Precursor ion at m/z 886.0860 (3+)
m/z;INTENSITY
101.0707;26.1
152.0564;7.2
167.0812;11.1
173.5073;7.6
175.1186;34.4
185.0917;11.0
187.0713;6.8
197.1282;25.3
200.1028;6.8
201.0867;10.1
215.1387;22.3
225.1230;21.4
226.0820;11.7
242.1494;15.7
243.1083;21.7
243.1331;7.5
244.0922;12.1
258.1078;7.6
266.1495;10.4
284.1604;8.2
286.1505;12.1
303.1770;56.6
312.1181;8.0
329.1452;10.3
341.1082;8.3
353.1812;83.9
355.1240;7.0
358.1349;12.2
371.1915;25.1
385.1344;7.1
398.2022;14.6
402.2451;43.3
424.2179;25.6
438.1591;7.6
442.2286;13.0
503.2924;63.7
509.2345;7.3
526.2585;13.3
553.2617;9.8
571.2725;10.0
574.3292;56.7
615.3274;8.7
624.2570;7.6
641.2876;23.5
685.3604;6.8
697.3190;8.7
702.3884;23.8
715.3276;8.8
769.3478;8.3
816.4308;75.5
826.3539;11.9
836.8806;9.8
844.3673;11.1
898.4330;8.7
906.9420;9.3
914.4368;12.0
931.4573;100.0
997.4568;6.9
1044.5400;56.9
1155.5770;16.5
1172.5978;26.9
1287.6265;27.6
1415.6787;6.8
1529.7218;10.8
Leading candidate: ELQAEGSEPSVNQDQLDNQATVQR
Confidence in the match: firm
Also possible: none close
Molecular formula: C107H174N34O45
Calculated monoisotopic mass: 2655.2372 Da
Mass error: -0.4 ppm
Matched intensity: 89%
Bonds covered: 19 of 23
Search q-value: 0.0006
Protein match: Guanine nucleotide exchange factor DBS (MCF2L, O15068)
Position in protein: 301-324
Species: Homo sapiens
Matched peaks:
y8 931.4573
b3-H2O 353.1812
y7 816.4308
y4 503.2924
y9 1044.5400
y5 574.3292
y2 303.1770
y3 402.2451
y1 175.1186
y11 1287.6265
y10 1172.5978
imm. Q 101.0707
b4-H2O 424.2179
b3 371.1915
y6 702.3884
internal PSVNQD 641.2876
a2 215.1387
internal NQ 243.1083
b2-H2O 225.1230
y10-NH3 1155.5770
internal LQ 242.1494
internal PSVN 398.2022
internal PSVNQ 526.2585
b4 442.2286
internal NQD 358.1349
y2-NH3 286.1505
internal QD 244.0922
y8-NH3 914.4368
b8-H2O 826.3539
internal PS-H2O 167.0812
b8 844.3673
internal PS 185.0917
y13 1529.7218
internal PSV-H2O 266.1495
internal QAE 329.1452
internal AE 201.0867
b5 571.2725
b5-H2O 553.2617
y16^2 906.9420
b7 715.3276
b7-H2O 697.3190
y16-NH3^2 898.4330
internal PSV 284.1604
internal AEG 258.1078
b2 243.1331
internal EG 187.0713
internal QA 200.1028
y6-NH3 685.3604
y12 1415.6787

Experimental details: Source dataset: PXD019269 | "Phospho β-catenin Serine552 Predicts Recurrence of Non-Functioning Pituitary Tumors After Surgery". Species: Homo sapiens. Enzyme used for proteolysis: trypsin. Measured on LTQ Orbitrap (HCD).